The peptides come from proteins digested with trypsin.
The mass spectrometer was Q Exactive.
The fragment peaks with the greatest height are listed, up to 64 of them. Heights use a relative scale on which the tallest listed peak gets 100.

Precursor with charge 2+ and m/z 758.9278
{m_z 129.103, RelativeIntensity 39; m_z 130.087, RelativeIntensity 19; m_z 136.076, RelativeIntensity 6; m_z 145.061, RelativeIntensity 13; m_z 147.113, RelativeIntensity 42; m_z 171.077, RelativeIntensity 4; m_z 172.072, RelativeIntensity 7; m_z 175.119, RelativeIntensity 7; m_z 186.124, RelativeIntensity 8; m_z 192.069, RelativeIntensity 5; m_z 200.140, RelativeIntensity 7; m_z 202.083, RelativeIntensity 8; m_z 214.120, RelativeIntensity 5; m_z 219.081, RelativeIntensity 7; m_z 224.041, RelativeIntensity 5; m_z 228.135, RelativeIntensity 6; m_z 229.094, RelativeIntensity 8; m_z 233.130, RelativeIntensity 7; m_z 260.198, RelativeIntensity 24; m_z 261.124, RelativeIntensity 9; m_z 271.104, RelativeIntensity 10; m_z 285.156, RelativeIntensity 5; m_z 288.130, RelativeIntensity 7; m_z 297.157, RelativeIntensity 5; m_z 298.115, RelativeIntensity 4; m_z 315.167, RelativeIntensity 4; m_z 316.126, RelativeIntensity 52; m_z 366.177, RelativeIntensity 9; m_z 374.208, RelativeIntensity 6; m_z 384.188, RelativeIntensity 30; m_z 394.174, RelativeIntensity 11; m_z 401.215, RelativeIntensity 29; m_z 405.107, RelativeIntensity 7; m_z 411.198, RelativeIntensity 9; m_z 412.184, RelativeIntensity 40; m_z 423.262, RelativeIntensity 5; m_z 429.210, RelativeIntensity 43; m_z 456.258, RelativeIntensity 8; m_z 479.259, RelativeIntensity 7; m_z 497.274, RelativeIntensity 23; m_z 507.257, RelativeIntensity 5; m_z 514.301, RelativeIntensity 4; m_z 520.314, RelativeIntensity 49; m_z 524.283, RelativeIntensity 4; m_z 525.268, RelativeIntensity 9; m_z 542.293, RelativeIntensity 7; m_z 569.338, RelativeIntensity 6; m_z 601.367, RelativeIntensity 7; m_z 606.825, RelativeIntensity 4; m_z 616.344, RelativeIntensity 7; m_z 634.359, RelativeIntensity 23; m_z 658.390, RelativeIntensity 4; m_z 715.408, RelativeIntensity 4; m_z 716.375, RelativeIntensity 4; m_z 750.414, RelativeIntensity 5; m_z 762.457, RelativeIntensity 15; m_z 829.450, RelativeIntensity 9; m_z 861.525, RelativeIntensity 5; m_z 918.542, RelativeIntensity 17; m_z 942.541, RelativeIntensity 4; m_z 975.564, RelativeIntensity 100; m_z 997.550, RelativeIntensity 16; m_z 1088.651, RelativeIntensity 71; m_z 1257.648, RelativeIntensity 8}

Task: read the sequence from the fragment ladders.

The precursor, m/z 758.9278 with charge state 2+, has neutral mass 1515.841 Da.

y series | from C-terminus | start H2O + H+ (19.018):
y1 147.113: +128.095 = K
y2 260.198: +113.085 = L/I
y3 423.262: +163.064 = Y
y4 520.314: +97.052 = P
y5 634.359: +114.045 = N
y6 762.457: +128.098 = K
y7 861.525: +99.068 = V
y8 918.542: +57.017 = G
y9 975.564: +57.022 = G
y10 1088.651: +113.087 = L/I
Remaining mass between the last y ion and MH+: 428.20 = residues left unassigned

Stepping through the b ions from the N-terminus, beginning from a proton (1.007):
b2 145.061: +144.054 = a gap (could be G + S, in either order)
b3 202.083: +57.022 = G
b4 316.126: +114.043 = N
b5 429.210: +113.084 = L/I
b6 542.293: +113.083 = L/I
b? 997.550: +455.257 = residues left unassigned
b? 1257.648: +260.098 = a gap (could be E + M, or P + Y, in either order)
The whole peptide (MH+ - H2O) lies 241.19 above the last b ion, matching a gap (could be K + L/I, in either order)

These steps get as far as <gap 144.054>GNLLGGVKNPYLK, leaving the gaps open. L = Leu or Ile.

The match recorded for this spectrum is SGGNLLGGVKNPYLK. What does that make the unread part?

SG accounts for the 144.054 gap (calc. 144.053).
Its calculated mass is 1515.841 Da, and the precursor gives 1515.841.

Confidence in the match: 0.99
Peak labels: y1-H2O+ = 129.10; y1-NH3+ = 130.09; imm(Y) = 136.08; b2+ = 145.06; y1+ = 147.11; internal GN = 172.07; internal NL-CO = 200.14; b3+ = 202.08; internal GGV = 214.12; internal NL = 228.14; internal GGN = 229.09; internal PY-CO = 233.13; y2+ = 260.20; internal PY = 261.12; internal GNL = 285.16; a4+ = 288.13; b4-H2O+ = 298.12; b4+ = 316.13; internal PYL = 374.21; a5+ = 401.22; b5-H2O+ = 411.20; b5-NH3+ = 412.18; y3+ = 423.26; b5+ = 429.21; a6+ = 514.30; y4+ = 520.31; b6-H2O+ = 524.28; b6-NH3+ = 525.27; b6+ = 542.29; y11++ = 601.37; y5+ = 634.36; y12++ = 658.39; y14++ = 715.41; precursor-NH3++ = 750.41; y6+ = 762.46; y7+ = 861.53; y8+ = 918.54; y9+ = 975.56; b11+ = 997.55; y10+ = 1088.65; b13+ = 1257.65